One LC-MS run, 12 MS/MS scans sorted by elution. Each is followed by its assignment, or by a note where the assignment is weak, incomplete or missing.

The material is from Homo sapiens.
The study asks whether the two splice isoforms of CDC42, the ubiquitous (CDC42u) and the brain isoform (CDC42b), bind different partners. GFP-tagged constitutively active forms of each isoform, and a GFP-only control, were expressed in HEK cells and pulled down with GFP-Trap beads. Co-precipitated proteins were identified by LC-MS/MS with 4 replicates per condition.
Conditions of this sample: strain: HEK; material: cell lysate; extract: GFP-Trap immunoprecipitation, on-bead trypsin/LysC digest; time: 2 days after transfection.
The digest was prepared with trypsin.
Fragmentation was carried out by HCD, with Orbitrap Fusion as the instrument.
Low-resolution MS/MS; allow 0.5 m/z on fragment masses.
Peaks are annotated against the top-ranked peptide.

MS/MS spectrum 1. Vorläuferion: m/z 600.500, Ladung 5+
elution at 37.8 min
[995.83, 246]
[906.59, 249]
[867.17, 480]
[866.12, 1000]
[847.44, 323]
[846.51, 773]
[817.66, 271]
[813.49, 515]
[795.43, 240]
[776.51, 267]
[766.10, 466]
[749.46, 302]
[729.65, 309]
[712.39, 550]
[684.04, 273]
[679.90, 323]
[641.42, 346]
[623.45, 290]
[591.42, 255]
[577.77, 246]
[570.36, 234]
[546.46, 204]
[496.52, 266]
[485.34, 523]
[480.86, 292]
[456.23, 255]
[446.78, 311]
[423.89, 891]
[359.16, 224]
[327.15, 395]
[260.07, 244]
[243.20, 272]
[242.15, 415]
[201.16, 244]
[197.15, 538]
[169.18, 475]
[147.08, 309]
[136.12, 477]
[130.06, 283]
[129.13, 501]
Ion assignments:
129.13,y1-H2O or b3++
147.08,y1
456.23,b9++
577.77,y16+++
623.45,b6-H2O or y11++
641.42,b6
679.90,y12++
712.39,b7
729.65,y20+++
766.10,y14++
776.51,b15-H2O++
795.43,b8-H2O
813.49,b8
817.66,y15++
866.12,y16++
906.59,y8
995.83,y18++
Proposed peptide: AANRDLATPVMQPCTALDSHKELNTSSK, highly likely
Source protein: Gamma-taxilin (TXLNG, Q9NUQ3)

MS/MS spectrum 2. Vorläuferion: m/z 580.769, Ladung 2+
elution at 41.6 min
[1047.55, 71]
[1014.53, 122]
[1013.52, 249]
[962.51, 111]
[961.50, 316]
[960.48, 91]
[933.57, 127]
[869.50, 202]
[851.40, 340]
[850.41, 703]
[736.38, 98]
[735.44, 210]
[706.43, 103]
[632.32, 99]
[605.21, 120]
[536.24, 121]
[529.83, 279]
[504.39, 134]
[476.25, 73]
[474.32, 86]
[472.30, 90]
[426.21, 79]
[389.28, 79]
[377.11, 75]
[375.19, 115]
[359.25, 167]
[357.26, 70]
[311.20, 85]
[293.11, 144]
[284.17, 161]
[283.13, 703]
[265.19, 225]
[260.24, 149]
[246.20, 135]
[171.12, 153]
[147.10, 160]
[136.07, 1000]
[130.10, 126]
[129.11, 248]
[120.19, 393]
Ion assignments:
129.11,y1-H2O
136.07,Y immonium
147.10,y1
246.20,y2
283.13,a2
293.11,b2-H2O
311.20,b2
357.26,y3-H2O
359.25,y7-H2O++
375.19,y3
426.21,b3
474.32,y4
632.32,y6
735.44,y7
736.38,y7 M+1
850.41,y8
851.40,y8 M+1
1013.52,y9
Proposed peptide: FYDCSAVEVK, highly likely
Source protein: Partitioning defective 6 homolog gamma (PARD6G, Q9BYG4)

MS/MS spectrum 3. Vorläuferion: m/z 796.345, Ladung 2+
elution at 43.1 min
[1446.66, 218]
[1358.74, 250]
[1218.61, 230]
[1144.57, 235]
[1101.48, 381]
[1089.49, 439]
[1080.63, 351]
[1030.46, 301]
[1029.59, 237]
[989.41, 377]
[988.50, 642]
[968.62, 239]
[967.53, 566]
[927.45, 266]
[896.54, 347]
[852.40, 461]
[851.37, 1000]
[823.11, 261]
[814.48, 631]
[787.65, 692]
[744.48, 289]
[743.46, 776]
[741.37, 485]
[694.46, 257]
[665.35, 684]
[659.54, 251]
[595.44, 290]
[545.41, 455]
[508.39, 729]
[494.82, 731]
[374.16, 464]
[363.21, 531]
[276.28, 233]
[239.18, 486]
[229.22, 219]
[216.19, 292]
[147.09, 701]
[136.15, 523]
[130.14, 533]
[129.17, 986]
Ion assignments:
129.17,y1-H2O
136.15,Y immonium
147.09,y1
276.28,y2
363.21,y3
374.16,b3
494.82,y8++
545.41,y9++
659.54,y11++
665.35,y6
741.37,b6
787.65,prec-H2O++
851.37,y7
852.40,y7 M+1
927.45,b7
988.50,y8
989.41,y8 M+1
1030.46,b8
1089.49,y9
1101.48,b9
1218.61,y10
Proposed peptide: [-17.0265]-QYVETHWCAQSEK, highly likely
Source protein: Importin-9 (IPO9, Q96P70)

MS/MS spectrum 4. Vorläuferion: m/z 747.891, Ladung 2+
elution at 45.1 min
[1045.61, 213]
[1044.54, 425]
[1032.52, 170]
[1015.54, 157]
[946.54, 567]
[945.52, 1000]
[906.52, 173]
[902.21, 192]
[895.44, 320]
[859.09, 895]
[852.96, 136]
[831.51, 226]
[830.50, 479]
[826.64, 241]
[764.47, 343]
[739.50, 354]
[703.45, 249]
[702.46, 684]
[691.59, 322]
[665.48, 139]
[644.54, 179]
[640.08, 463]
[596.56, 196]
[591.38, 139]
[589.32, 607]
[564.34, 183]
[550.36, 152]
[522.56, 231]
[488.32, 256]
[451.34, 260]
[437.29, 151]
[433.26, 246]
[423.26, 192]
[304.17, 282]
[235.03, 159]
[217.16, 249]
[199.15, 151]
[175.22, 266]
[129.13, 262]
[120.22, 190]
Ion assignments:
120.22,F immonium
175.22,y1
199.15,b2-H2O
217.16,b2
304.17,b3
423.26,a4
433.26,b4-H2O
451.34,b4
488.32,y4
550.36,b5
589.32,y5
596.56,y10++
640.08,y11++
665.48,b6
691.59,y12++
702.46,y6
703.45,y6 M+1
830.50,y7
831.51,y7 M+1
906.52,b8
945.52,y8
946.54,y8 M+1
1044.54,y9
1045.61,y9 M+1
Proposed peptide: LCSFVDKLTAQNR, highly likely
Source protein: Serine/threonine-protein kinase MRCK beta (CDC42BPB, Q9Y5S2)

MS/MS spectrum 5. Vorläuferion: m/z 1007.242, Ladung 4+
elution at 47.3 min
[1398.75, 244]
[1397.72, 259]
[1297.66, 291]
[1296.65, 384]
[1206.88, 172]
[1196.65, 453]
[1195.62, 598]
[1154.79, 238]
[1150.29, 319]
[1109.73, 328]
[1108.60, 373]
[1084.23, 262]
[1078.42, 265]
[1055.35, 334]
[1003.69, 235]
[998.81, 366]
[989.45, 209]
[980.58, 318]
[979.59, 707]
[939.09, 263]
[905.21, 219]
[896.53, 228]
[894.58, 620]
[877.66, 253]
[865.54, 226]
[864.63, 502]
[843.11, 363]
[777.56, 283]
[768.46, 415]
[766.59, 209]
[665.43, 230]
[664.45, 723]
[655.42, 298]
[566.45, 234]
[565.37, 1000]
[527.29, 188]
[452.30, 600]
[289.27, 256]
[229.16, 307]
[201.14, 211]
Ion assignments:
201.14,a2
229.16,b2
289.27,y2
452.30,y3
565.37,y4
566.45,y4 M+1
664.45,y5
665.43,y5 M+1
777.56,y6
843.11,b23+++
864.63,y7
865.54,y7 M+1
979.59,y8
980.58,y8 M+1
1108.60,y9
1109.73,y9 M+1
1154.79,b32+++
1195.62,y10
1196.65,y10 M+1
1206.88,b22++
1296.65,y11
1297.66,y11 M+1
1397.72,y12
1398.75,y12 M+1
Proposed peptide: VEATKNETSAPFKERPTPSLNNNCTTSEDSLVLYNR, highly likely
Source protein: Bifunctional glutamate/proline--tRNA ligase (EPRS1, P07814)

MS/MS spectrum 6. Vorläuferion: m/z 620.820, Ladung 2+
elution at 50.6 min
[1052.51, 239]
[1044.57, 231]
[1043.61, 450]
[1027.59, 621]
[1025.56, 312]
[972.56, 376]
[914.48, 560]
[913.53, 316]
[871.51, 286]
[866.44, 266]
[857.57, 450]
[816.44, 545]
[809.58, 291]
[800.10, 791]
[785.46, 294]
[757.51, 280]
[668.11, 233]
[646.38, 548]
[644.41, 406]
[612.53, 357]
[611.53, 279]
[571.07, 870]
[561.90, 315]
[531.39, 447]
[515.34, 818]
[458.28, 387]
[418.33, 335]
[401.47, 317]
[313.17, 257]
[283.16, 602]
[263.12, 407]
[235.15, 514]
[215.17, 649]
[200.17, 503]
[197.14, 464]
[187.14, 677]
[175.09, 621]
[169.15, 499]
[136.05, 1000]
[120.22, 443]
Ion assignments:
120.22,F immonium
136.05,Y immonium
175.09,y1
197.14,b2-NH3
611.53,prec-H2O++
914.48,y8
1027.59,y9
Proposed peptide: NVLASSSPYFR, highly likely
Modified residues: none; Elemental formula: C56H85N15O17; Matched intensity: 22%; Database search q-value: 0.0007; Source protein: Kelch-like protein 38 (KLHL38, Q2WGJ6)

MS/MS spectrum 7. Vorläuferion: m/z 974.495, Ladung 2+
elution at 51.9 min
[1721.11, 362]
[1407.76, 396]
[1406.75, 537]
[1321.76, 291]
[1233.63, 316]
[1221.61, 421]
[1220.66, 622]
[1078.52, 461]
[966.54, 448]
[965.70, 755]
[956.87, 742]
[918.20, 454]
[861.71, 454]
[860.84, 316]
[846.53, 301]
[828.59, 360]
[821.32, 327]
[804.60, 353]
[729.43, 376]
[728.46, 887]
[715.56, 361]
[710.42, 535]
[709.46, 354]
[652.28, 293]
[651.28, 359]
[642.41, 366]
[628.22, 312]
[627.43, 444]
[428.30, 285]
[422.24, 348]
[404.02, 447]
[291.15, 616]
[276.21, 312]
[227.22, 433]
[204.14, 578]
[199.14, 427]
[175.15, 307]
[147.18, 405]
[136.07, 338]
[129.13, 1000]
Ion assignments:
129.13,a1
147.18,y1
204.14,y2
291.15,y3
627.43,b5
651.28,y7
710.42,b6-H2O
728.46,b6
729.43,b6 M+1
965.70,prec-H2O++
1220.66,y13
1221.61,y13 M+1
1321.76,y14
Proposed peptide: RDLELTPNSGTLCGSLSGK, highly likely
Source protein: MAGUK p55 subfamily member 2 (MPP2, Q14168)

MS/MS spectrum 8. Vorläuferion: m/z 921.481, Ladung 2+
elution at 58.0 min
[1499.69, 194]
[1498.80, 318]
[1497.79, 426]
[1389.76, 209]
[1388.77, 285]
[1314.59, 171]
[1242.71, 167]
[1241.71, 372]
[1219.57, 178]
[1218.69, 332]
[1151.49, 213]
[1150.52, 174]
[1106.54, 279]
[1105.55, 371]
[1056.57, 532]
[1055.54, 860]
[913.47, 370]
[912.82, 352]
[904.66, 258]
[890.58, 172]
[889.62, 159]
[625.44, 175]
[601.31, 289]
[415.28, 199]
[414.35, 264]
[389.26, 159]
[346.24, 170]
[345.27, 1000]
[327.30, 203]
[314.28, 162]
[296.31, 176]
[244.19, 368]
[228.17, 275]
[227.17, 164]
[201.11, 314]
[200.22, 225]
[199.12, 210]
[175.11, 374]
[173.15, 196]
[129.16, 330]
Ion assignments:
175.11,y1
327.30,y3-H2O
345.27,y3
601.31,b5
912.82,prec-H2O++
1241.71,y12
1242.71,y12 M+1
1497.79,b14
1498.80,b14 M+1
Proposed peptide: LTRDDVIQICGPADGIR, about even

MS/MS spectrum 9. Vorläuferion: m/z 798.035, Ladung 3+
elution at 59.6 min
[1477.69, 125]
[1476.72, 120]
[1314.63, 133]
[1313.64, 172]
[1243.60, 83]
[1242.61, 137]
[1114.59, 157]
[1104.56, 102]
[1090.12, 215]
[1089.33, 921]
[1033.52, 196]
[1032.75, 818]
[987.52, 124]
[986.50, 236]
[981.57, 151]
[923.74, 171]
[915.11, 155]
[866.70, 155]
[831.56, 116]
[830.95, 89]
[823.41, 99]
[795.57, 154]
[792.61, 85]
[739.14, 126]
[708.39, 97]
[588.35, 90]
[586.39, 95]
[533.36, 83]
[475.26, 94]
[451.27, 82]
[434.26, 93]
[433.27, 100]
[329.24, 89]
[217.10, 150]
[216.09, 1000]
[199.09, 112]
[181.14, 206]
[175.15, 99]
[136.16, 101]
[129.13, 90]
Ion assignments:
136.16,Y immonium
175.15,y1
199.09,b2-NH3
216.09,b2
329.24,b3
433.27,y3-NH3
708.39,y5
739.14,y11++
795.57,y12++
823.41,y6
830.95,y13++
866.70,y14++
923.74,y15++
986.50,y7
987.52,y7 M+1
1032.75,y17++
1089.33,y18++
1114.59,y8
1242.61,y9
1243.60,y9 M+1
1313.64,y10
1314.63,y10 M+1
1476.72,y11
1477.69,y11 M+1
Proposed peptide: SQICDNAALYAQKYDEEFQR, highly likely
Source protein: Exportin-2 (CSE1L, P55060)

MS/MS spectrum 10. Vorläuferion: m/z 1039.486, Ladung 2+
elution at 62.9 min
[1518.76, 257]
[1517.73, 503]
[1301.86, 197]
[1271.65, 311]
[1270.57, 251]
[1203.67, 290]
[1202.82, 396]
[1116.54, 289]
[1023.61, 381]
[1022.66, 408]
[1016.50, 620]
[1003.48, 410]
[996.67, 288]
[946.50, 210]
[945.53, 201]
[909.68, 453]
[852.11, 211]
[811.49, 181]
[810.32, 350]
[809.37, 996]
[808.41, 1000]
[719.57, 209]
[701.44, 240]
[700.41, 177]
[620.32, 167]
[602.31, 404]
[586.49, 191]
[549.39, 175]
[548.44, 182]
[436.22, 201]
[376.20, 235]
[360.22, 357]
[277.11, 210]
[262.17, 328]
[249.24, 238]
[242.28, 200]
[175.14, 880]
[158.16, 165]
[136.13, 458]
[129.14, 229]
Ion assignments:
158.16,y1-NH3
175.14,y1
262.17,b2
376.20,b3
436.22,y4
808.41,y8
852.11,y17++
945.53,y9 or b9-H2O
946.50,b9-NH3
1116.54,b11-NH3
1202.82,y12
1203.67,y12 M+1
1270.57,b12
Proposed peptide: FNNWGGSLSLGHPFGATGCR, highly likely
Source protein: Trifunctional enzyme subunit beta, mitochondrial (HADHB, P55084)

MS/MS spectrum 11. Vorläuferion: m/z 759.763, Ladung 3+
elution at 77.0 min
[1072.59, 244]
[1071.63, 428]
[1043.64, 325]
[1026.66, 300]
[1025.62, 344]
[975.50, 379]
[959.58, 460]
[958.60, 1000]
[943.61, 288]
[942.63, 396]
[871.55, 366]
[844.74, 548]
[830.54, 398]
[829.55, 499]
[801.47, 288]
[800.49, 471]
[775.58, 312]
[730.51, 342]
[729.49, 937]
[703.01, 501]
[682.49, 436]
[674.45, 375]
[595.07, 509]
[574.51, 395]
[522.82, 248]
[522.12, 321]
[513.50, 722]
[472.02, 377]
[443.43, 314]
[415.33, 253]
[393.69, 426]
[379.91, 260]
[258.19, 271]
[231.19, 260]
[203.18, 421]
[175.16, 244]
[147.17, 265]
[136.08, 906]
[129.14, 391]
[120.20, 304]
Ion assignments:
120.20,F immonium
129.14,a1 or y1-H2O
136.08,Y immonium
147.17,y1
415.33,b8++
472.02,b9++
595.07,b11-H2O++
682.49,b7
729.49,y6
730.51,y6 M+1
800.49,y7
801.47,y7 M+1
829.55,b8
871.55,y8
942.63,b9
943.61,b9 M+1
958.60,y9
959.58,y9 M+1
1025.62,y19++
1043.64,b10
1071.63,y10
1072.59,y10 M+1
Proposed peptide: RAQLAAAFITYLSAAPESLRK, almost certain
Modified residues: none; Elemental formula: C103H169N29O29; Matched intensity: 59%; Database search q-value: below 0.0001; Source protein: Cytoplasmic dynein 2 heavy chain 1 (DYNC2H1, Q8NCM8)

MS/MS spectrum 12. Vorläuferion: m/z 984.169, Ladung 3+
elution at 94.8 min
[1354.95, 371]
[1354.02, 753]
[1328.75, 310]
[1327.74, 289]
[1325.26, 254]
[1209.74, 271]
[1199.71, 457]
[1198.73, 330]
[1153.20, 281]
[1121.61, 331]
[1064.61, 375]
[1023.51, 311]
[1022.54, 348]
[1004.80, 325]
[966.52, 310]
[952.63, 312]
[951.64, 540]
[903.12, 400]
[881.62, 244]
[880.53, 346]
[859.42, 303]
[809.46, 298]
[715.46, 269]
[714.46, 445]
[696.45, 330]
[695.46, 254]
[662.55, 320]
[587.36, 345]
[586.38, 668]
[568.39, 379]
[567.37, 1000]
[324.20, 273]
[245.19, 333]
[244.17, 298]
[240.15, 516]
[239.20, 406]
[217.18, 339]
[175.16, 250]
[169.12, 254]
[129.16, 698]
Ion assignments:
175.16,y1
859.42,b16++
1004.80,y17++
1022.54,y7
1121.61,y8
1327.74,y22++
Proposed peptide: [-17.0265]-QANKEYLLGSTAEEKAIVQQWLEYR, more likely than not